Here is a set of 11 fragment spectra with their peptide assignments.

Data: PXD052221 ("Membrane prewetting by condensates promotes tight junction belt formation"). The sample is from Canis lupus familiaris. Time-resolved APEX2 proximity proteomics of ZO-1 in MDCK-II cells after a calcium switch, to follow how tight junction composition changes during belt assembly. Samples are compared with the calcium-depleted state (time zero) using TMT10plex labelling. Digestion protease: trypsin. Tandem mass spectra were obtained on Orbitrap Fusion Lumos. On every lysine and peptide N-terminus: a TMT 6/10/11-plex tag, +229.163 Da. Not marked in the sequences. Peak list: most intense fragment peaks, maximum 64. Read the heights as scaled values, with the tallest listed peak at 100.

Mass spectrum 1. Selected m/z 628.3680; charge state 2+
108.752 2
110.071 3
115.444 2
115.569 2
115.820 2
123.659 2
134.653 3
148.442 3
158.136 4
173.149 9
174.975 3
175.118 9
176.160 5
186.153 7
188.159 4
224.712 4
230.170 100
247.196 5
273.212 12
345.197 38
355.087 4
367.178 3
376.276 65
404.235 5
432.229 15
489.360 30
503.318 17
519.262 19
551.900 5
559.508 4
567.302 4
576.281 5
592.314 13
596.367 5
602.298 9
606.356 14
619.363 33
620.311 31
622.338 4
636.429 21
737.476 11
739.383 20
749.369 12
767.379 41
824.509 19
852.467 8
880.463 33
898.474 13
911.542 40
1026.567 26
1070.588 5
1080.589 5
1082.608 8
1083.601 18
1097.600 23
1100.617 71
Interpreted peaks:
whole tag	230.17
b1	345.20
y1	376.28
a2	404.24
b2	432.23
y2	489.36
b3	519.26
a4	592.31
b4-H2O	602.30
p-H2O 2+	619.36
b4	620.31
y3	636.43
y4	737.48
a5	739.38
b5-H2O	749.37
b5	767.38
y5	824.51
a6	852.47
b6	880.46
y6	911.54
Candidates:
1. DSSTFLK | very strong

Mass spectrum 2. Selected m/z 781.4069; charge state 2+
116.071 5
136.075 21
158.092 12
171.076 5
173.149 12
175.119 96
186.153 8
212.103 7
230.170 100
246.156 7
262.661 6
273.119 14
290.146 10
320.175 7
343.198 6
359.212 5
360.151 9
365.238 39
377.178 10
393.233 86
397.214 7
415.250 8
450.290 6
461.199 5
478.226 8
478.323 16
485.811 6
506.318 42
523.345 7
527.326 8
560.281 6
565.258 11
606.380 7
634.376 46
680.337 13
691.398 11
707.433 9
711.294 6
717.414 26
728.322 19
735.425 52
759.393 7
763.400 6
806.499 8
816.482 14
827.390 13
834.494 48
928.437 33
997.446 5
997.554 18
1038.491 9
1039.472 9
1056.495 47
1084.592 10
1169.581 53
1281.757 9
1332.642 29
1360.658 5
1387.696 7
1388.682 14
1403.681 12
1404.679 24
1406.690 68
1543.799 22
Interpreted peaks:
imm Y	136.08
y1-NH3	158.09
y1	175.12
whole tag	230.17
y2-NH3	273.12
y2	290.15
internal IQT	343.20
y3-NH3	360.15
a1	365.24
y3	377.18
b1	393.23
y4-NH3	461.20
y4	478.23
a2	478.32
b2	506.32
y5	565.26
a3	606.38
b3	634.38
a4	707.43
y6-NH3	711.29
b4-H2O	717.41
y6	728.32
b4	735.43
a5	806.50
b5-H2O	816.48
y7	827.39
b5	834.49
y8	928.44
b6	997.55
y9-H2O	1038.49
y9-NH3	1039.47
y9	1056.50
b7	1084.59
y10	1169.58
b10	1387.70
Candidates:
1. YIQTVYSTSDR | very strong

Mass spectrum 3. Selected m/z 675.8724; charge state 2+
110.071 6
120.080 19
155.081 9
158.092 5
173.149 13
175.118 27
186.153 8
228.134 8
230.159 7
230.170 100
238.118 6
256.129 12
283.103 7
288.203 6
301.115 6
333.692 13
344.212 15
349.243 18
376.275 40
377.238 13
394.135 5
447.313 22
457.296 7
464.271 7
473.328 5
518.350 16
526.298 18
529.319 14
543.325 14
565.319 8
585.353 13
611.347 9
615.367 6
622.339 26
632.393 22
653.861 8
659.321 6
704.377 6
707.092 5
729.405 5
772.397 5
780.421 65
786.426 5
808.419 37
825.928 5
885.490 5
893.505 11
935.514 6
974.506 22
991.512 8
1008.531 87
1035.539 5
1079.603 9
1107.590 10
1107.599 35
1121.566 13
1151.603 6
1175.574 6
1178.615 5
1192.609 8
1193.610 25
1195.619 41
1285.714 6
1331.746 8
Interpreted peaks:
imm F	120.08
y1-NH3	158.09
y1	175.12
whole tag	230.17
internal PGT-H2O	238.12
internal PGT	256.13
y2	288.20
a1	349.24
b1	377.24
b2	464.27
y5-NH3	526.30
y5	543.33
b3	565.32
b4	622.34
y6	729.41
a5	780.42
y7	786.43
b5	808.42
y9	974.51
Candidates:
1. FSTGWPGTLR | very strong

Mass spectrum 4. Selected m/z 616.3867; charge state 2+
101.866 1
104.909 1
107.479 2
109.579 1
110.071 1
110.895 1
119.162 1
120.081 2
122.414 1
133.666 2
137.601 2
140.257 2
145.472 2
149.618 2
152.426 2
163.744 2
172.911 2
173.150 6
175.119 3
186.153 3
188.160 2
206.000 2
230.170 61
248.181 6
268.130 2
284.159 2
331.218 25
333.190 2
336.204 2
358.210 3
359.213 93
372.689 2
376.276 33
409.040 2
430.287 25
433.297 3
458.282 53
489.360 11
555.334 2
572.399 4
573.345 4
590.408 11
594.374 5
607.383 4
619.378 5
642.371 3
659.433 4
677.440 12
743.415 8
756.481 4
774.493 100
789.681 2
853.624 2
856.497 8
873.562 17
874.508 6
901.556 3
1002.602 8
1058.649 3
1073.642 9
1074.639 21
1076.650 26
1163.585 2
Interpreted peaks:
whole tag	230.17
internal VPS	284.16
a1	331.22
b1	359.21
y1	376.28
a2	430.29
b2	458.28
y2	489.36
b3	555.33
y3-H2O	572.40
y3	590.41
p-H2O 2+	607.38
b4	642.37
y4-H2O	659.43
y4	677.44
b5	743.42
y5-H2O	756.48
y5	774.49
b6	856.50
y6	873.56
Candidates:
1. EVPSTLK | very strong

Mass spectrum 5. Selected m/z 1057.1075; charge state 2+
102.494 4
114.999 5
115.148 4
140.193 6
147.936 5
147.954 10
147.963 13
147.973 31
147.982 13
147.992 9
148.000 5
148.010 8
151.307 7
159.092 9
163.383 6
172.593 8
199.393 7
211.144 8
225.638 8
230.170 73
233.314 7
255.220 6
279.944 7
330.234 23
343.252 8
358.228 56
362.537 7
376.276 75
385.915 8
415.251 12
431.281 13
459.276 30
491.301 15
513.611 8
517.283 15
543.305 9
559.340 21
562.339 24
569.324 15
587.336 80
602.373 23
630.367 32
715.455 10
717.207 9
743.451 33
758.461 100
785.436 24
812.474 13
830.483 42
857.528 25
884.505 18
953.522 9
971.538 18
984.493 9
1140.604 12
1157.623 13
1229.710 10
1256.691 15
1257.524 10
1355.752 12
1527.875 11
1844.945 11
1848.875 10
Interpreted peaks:
imm W	159.09
whole tag	230.17
a1	330.23
b1	358.23
y1	376.28
a2	431.28
b2	459.28
y2	491.30
a3	559.34
y3	562.34
b3-H2O	569.32
b3	587.34
y5	758.46
b5	785.44
y6	857.53
b6	884.51
b7-H2O	953.52
b7	971.54
b8	1157.62
y9	1229.71
b9	1256.69
b10	1355.75
Candidates:
1. QTQPTVSWVVPVADK | very strong

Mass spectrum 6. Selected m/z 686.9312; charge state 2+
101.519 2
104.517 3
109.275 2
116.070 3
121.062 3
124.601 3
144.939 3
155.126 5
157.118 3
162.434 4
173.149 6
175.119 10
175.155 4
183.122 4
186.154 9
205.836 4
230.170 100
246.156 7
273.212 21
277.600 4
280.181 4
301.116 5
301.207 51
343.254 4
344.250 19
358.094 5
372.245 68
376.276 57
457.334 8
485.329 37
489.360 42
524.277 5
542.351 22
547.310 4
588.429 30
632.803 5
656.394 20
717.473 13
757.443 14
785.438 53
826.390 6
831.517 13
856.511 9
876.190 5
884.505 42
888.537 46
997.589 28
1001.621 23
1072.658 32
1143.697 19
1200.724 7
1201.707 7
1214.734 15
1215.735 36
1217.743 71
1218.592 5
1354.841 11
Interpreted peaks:
whole tag	230.17
a1	273.21
internal GNE	301.12
b1	301.21
a2	344.25
b2	372.25
y1	376.28
a3	457.33
b3	485.33
y2	489.36
b4	542.35
y3	588.43
b5	656.39
y4	717.47
a6	757.44
b6	785.44
y5	831.52
a7	856.51
b7	884.51
y6	888.54
b8	997.59
y7	1001.62
y8	1072.66
Candidates:
1. AALGNEVLK | very strong

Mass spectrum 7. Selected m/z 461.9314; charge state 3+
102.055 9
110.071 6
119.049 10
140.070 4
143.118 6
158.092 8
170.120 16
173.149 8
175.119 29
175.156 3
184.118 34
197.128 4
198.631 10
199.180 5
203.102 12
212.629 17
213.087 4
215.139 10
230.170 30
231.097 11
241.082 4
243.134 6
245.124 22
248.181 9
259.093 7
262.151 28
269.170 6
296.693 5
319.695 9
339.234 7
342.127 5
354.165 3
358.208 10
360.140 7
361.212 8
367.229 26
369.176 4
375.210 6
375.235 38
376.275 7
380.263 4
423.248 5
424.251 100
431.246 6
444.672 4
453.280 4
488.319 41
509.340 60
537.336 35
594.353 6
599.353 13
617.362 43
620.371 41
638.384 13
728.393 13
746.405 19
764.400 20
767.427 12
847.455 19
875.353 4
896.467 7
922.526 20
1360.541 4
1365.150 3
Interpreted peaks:
imm E	102.06
imm H	110.07
y1-NH3	158.09
y1	175.12
b1 2+	184.12
internal LT-H2O	197.13
internal TE-CO	203.10
b2 2+	212.63
internal TE-H2O	213.09
internal LT	215.14
whole tag	230.17
internal TE	231.10
internal EE-H2O	241.08
internal EL	243.13
y2-NH3	245.12
internal EE	259.09
y2	262.15
b3 2+	269.17
b4 2+	319.70
a1	339.23
internal TEE-H2O	342.13
y3-NH3	358.21
internal TEE	360.14
b1	367.23
b5-H2O 2+	375.21
y3	375.24
b2	424.25
y4	488.32
a3	509.34
b3	537.34
y5-H2O	599.35
y5	617.36
b4-H2O	620.37
b4	638.38
y6-H2O	728.39
y6	746.41
b5	767.43
y7	847.46
b6	896.47
Candidates:
1. HGLTEELLSR | very strong

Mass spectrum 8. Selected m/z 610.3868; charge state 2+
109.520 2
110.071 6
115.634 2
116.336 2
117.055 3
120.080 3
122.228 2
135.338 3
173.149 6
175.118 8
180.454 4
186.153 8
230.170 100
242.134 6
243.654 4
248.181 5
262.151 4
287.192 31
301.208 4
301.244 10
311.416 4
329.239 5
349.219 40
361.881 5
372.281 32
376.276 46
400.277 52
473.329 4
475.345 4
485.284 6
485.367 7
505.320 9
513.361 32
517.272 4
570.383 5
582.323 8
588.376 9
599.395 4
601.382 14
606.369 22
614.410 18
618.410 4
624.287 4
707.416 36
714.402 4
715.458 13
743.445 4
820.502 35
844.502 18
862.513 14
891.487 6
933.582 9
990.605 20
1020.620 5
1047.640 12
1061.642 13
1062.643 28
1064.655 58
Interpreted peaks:
whole tag	230.17
b1	287.19
a2	372.28
y1	376.28
b2	400.28
a3	485.37
y2	505.32
b3	513.36
p-H2O 2+	601.38
y3	606.37
b4	614.41
y4	707.42
b5	715.46
y5	820.50
b6	844.50
y6	933.58
Candidates:
1. GILTTEK | very strong

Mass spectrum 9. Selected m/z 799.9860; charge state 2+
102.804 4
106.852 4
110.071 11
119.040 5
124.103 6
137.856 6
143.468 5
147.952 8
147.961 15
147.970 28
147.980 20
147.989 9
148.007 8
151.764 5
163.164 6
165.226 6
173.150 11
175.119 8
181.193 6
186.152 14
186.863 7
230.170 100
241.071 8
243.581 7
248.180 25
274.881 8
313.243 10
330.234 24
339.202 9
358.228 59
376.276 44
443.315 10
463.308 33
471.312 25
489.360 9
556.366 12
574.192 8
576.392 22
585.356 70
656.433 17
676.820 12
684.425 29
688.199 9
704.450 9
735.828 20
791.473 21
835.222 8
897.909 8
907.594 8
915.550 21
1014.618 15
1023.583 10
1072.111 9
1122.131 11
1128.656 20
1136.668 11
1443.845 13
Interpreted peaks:
whole tag	230.17
a1	330.23
internal PQI	339.20
b1	358.23
y1	376.28
a2	443.32
y2	463.31
b2	471.31
y3	576.39
b3	585.36
a4	656.43
b4	684.43
y4	704.45
p-NH3 2+	791.47
y6	915.55
y7	1014.62
b7	1023.58
y8	1128.66
b8	1136.67
Candidates:
1. QLNVNPQISK | very strong

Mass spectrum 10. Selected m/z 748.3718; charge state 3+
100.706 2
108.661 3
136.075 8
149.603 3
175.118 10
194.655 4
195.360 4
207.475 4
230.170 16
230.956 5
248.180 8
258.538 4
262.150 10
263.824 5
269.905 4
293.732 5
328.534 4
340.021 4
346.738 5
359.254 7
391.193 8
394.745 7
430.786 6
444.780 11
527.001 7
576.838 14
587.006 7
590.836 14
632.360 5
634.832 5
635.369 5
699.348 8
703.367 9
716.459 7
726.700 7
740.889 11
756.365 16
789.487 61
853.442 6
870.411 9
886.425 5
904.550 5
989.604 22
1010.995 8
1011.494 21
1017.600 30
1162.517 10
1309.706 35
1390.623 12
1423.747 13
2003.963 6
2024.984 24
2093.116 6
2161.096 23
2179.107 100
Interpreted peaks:
imm Y	136.08
y1	175.12
whole tag	230.17
y2	262.15
y3	391.19
b4 2+	444.78
b6 2+	590.84
b8-H2O 2+	703.37
b9 2+	740.89
y7-CH4SO	756.37
b3	789.49
b11 2+	853.44
y8-CH4SO	870.41
a5	989.60
b5	1017.60
y10-CH4SO	1162.52
b7	1309.71
y12-CH4SO	1390.62
b8	1423.75
Candidates:
1. KSDVEYENGPQM(ox)ESR | very strong

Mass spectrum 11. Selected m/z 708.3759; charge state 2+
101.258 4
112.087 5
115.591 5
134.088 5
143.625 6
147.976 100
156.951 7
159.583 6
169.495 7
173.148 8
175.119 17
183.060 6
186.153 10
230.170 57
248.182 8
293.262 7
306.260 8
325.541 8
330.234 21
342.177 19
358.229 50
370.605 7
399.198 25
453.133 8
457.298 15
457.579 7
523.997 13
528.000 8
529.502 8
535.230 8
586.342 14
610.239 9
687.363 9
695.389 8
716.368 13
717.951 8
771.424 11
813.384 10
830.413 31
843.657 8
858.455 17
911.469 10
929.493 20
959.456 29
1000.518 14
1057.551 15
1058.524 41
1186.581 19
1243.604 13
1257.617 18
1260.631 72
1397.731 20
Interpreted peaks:
imm R-NH3	112.09
y1	175.12
whole tag	230.17
a1	330.23
y3-NH3	342.18
b1	358.23
y4-NH3	399.20
b2	457.30
b3	586.34
y8	716.37
b5	771.42
y9-NH3	813.38
y9	830.41
b6	858.46
b7	929.49
y10	959.46
b8	1000.52
b9	1057.55
y11	1058.52
Candidates:
1. QVENASAAGPSR | very strong